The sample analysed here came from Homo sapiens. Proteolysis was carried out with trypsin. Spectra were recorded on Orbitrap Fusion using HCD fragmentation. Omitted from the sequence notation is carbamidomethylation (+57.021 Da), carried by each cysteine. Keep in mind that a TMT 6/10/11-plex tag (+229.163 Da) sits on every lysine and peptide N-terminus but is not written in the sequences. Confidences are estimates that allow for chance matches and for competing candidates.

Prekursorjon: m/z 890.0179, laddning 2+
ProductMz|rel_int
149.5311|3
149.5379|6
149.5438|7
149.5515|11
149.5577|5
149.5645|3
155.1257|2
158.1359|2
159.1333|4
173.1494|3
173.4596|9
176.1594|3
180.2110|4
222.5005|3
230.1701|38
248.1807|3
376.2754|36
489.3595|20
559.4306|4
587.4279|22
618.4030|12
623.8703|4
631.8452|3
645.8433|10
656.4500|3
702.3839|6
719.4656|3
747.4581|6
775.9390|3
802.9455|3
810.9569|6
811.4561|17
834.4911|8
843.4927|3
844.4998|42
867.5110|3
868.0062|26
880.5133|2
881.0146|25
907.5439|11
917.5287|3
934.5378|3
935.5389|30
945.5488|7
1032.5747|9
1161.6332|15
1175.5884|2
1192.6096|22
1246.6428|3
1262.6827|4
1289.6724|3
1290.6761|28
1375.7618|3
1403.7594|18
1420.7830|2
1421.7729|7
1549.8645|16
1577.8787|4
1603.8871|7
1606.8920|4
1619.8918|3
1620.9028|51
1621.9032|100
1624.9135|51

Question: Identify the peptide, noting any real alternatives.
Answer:
1. KCSTPEEIK | very high

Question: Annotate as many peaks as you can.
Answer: intact tag (230.1701), y(1) (376.2754), y(2) (489.3595), a(1) (559.4306), b(1) (587.4279), y(3) (618.4030), b(7)(2+) (645.8433), b(8)(2+) (702.3839), a(2) (719.4656), b(2) (747.4581), b(3) (834.4911), y(5) (844.4998), parent-18(2+) (881.0146), a(4) (907.5439), b(4)-18 (917.5287), b(4) (935.5389), y(6) (945.5488), b(6) (1161.6332), y(8)-17 (1175.5884), y(8) (1192.6096), a(7) (1262.6827), b(7) (1290.6761), a(8) (1375.7618), b(8) (1403.7594)